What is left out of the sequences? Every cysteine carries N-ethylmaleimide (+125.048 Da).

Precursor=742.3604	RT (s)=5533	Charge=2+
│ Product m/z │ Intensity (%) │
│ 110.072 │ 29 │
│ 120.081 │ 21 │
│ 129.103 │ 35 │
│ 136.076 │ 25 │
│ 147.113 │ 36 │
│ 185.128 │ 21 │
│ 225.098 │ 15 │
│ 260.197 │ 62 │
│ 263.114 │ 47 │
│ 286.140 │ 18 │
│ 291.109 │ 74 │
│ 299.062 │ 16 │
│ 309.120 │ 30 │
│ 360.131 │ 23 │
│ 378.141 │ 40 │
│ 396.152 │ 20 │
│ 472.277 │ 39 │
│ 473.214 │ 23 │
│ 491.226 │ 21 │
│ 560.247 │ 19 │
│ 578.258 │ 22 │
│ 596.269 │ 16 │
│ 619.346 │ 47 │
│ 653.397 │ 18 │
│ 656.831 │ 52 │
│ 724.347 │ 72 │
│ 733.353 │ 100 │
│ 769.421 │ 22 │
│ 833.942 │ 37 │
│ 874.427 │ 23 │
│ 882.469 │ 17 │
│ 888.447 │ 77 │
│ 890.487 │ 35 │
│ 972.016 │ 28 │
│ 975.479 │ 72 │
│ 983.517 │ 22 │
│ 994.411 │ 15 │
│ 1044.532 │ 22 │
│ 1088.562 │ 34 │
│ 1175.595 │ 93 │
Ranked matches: {"[Acetyl]-EHSISPGDFPDIK": "probable, 85%"}
Formula: C66H98N16O23 | Calculated monoisotopic mass: 1482.6991 Da | Mass error: +4.8 ppm | Bonds covered: 9 of 12 | Measured neutral mass: 1482.706 Da
Explained peaks: 110.072 (immonium H) | 120.081 (immonium F) | 129.103 (y1-18) | 147.113 (y1) | 225.098 (internal HS) | 260.197 (y2) | 291.109 (b2-18) | 309.120 (b2) | 378.141 (b3-18) | 396.152 (b3) | 472.277 (y4) | 491.226 (b4-18) | 578.258 (b5-18) | 596.269 (b5) | 619.346 (y5) | 656.831 (y12^2) | 733.353 (precursor-18^2) | 888.447 (y8) | 975.479 (y9) | 1088.562 (y10) | 1175.595 (y11)

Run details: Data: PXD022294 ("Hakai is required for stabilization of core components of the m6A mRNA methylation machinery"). The sample was obtained from Drosophila melanogaster. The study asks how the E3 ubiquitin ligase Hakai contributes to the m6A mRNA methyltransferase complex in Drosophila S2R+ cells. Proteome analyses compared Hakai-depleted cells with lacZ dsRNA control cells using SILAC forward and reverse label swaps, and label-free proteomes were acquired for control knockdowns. The sample: strain: S2R+; material: cells; silac mix: Hakai knockdown (heavy) vs lacZ control knockdown (light), forward. Enzyme used for proteolysis: trypsin. Run on Q Exactive Plus, fragmented with HCD.